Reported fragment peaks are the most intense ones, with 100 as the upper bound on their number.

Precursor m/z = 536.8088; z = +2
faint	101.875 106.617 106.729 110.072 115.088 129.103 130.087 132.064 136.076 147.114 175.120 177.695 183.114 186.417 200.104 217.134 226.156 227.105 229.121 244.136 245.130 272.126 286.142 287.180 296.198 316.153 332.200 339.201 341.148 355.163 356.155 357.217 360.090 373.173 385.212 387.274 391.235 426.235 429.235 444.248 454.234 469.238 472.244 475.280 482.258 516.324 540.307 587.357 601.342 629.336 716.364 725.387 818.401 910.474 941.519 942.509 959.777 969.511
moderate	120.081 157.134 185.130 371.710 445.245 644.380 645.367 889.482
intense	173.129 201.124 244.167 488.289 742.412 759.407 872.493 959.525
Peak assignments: y1 at 147.11, y2 at 244.17, y3 at 391.24, y4 at 488.29, y5 at 587.36, y6 at 644.38, y7 at 759.41, y8 at 872.49, y9 at 959.53, b2 at 201.12, b4 at 429.24, y1-H2O at 129.10, y1-NH3 at 130.09, y2-H2O at 226.16, y9-H2O at 941.52, b2-H2O at 183.11, b3-H2O at 296.20, a2 at 173.13, internal-PF-CO at 217.13, internal-LD at 229.12, internal-PF at 245.13, internal-DGV at 272.13, internal-LDG at 286.14, internal-SLD at 316.15, internal-SLDG at 373.17, internal-LDGV at 385.21, imm F at 120.08
Peptide: ISLDGVPFPK
Posterior probability: 99%
Mods: none | Calculated monoisotopic mass: 1071.5964 Da | Backbone bonds with an ion: 9 of 9 | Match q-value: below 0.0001 | Source protein: Heme-binding protein A (DEACI_2838, A0A8S0Y3K4) | Species: Acididesulfobacillus acetoxydans | Measured neutral mass: 1071.603 Da | Order not fixed by the main ion series: none
Likely also present: LAFPEELVR/2 at m/z 537.31, with y1 at 175.12, b2 at 185.13, b3 at 332.20, y3 at 387.27, y6 at 742.41, y7 at 889.48

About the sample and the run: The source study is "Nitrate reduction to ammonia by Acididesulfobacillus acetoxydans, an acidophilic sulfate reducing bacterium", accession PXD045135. organism=Acididesulfobacillus acetoxydans. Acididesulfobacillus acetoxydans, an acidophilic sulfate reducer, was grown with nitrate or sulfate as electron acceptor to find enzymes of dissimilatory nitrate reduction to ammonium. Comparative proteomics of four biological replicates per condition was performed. Sample conditions: strain: DSM 29876; material: cells; medium: anoxic basal medium with glycerol and yeast extract; time: mid-exponential phase; treatment: sulfate as electron acceptor (20 mM sulfate). The enzyme used for digestion was trypsin. Recorded with HCD fragmentation (instrument: Orbitrap Exploris 480).